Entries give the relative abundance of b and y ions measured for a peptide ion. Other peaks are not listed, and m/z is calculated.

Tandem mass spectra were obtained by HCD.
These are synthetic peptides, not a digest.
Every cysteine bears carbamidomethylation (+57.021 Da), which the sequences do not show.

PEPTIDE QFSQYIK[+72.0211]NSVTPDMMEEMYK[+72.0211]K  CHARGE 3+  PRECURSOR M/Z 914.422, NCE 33
147.113 23 (y1)
276.134 17 (b2)
347.229 47 (y2)
363.166 15 (b3)
484.248 5 (b7++)
491.225 8 (b4)
510.292 28 (y3)
584.785 6 (b9++)
641.333 32 (y4)
654.288 24 (b5)
687.293 28 (y10++)
737.817 13 (y11++)
767.372 32 (b6)
770.375 33 (y5)
899.418 34 (y6)
967.488 11 (b7)
1030.458 30 (y7)
1081.531 5 (b8)
1161.499 34 (y8)
1276.526 23 (y9)
1373.579 100 (y10)
1474.626 46 (y11)
1573.695 8 (y12)

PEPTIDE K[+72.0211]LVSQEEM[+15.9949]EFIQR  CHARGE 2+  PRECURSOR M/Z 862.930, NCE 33
175.119 32 (y1)
303.178 24 (y2)
314.207 100 (b2)
413.276 87 (b3)
416.262 24 (y3)
500.308 4 (b4)
563.330 23 (y4)
628.366 3 (b5)
692.373 15 (y5)
757.409 4 (b6)
839.408 12 (y6)
886.452 5 (b7)
968.451 25 (y7)
1033.487 33 (b8)
1097.493 38 (y8)
1162.530 16 (b9)
1225.552 20 (y9)
1312.584 97 (y10)
1411.652 60 (y11)
1524.736 7 (y12)

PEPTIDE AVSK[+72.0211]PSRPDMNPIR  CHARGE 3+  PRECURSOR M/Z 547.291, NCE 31
171.113 29 (b2)
175.119 27 (y1)
258.145 5 (b3)
278.160 1 (b5++)
321.676 1 (b6++)
385.256 4 (y3)
421.713 1 (y7++)
458.261 1 (b4)
499.764 2 (y8++)
543.280 6 (y9++)
555.314 12 (b5)
571.287 4 (b10++)
591.806 94 (y10++)
628.309 1 (b11++)
630.339 6 (y5)
642.346 1 (b6)
691.864 12 (y11++)
735.380 100 (y12++)
784.914 3 (y13++)
798.447 1 (b7)
842.419 4 (y7)